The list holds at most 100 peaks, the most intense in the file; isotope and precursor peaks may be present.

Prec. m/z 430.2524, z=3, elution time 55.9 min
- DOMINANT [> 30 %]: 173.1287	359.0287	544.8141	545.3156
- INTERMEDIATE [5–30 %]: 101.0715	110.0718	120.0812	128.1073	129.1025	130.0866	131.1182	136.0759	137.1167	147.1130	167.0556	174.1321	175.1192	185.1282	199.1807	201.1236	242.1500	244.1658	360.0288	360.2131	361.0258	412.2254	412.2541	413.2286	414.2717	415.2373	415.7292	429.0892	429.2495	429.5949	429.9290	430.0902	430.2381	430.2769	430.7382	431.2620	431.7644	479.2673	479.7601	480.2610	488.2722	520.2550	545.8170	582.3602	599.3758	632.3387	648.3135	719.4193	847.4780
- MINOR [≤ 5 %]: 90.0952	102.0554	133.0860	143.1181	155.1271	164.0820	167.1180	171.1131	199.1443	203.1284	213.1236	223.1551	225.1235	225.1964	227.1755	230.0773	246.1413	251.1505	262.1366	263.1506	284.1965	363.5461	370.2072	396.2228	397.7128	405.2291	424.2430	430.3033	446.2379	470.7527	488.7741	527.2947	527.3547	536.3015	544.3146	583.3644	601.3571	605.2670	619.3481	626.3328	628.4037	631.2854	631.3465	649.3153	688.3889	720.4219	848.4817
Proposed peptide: SLLQQHGIQVR(+10.01) (high, 99%)
Chemical formula: C49[13C]6H95N15[15N]4O16 | Cleavages seen: 9 of 10 | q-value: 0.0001 | Source protein: Cysteine--tRNA ligase (CysRS-m, Q7K3P0) | Position in protein: 522-532 | Taxon: Drosophila melanogaster | Precursor neutral mass: 1287.735 Da
Fragment annotation:
185.1282,y1
284.1965,y2
412.2541,y3
582.3602,y5
719.4193,y6
360.2131,y6(2+)
847.4780,y7
424.2430,y7(2+)
488.2722,y8(2+)
544.8141,y9(2+)
363.5461,y9(3+)
601.3571,y10(2+)
201.1236,b2
167.1180,y1-18
415.7292,y7-17(2+)
479.7601,y8-17(2+)
536.3015,y9-17(2+)
173.1287,a2
143.1181,GI-28 internal
171.1131,GI internal
199.1807,LL-28 internal
227.1755,LL internal
242.1500,LQ internal
370.2072,LQQ internal
101.0715,imm(Q)
110.0718,imm(H)
174.1321,a2 iso1
480.2610,y8-17(2+) iso1
488.7741,y8(2+) iso1
545.3156,y9(2+) iso1
545.8170,y9(2+) iso2
583.3644,y5 iso1
720.4219,y6 iso1
848.4817,y7 iso1

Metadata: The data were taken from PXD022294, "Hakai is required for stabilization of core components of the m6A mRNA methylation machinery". The sample under study is from Drosophila melanogaster. Sample conditions: strain: S2R+; material: cells; silac mix: Hakai knockdown (heavy) vs lacZ control knockdown (light), forward. Enzymatic digestion was performed using trypsin. Instrument and fragmentation method: Q Exactive Plus, HCD.